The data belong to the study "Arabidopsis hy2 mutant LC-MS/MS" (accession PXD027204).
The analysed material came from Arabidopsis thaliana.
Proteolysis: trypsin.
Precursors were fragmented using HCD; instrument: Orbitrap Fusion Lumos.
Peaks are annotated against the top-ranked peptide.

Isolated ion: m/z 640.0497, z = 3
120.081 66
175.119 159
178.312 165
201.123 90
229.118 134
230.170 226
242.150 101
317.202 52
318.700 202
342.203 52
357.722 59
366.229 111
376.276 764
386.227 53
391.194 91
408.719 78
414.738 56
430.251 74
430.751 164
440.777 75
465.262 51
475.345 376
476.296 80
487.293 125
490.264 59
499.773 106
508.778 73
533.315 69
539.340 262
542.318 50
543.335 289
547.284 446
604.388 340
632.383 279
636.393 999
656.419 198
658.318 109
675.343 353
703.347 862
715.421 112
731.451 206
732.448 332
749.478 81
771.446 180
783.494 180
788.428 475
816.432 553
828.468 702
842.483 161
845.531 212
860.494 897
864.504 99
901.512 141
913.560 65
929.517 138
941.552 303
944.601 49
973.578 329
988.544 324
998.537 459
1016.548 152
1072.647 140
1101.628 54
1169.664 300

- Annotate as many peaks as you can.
  376.28 -> y1 | 539.34 -> y2 | 636.39 -> y3 | 318.70 -> y3(2+) | 749.48 -> y4 | 864.50 -> y5 | 430.25 -> b2 | 543.34 -> b3 | 656.42 -> b4 | 771.45 -> b5 | 828.47 -> b6 | 941.55 -> b7 | 1169.66 -> b9 | 732.45 -> y4-NH3 | 913.56 -> a7 | 342.20 -> int IID | 230.17 -> intact tag

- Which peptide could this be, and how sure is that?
  [TMT6plex]-EAIIDGLLDLPYK[TMT6plex] - 0.99
Probable co-eluting peptide: [TMT6plex]-SPSSDLLSILQGVTDR/3 at m/z 639.69, with 175.12 -> y1 | 391.19 -> y3 | 490.26 -> y4 | 547.28 -> y5 | 675.34 -> y6 | 703.35 -> b5 | 788.43 -> y7 | 816.43 -> b6 | 901.51 -> y8 | 929.52 -> b7 | 988.54 -> y9 | 1016.55 -> b8 | 1101.63 -> y10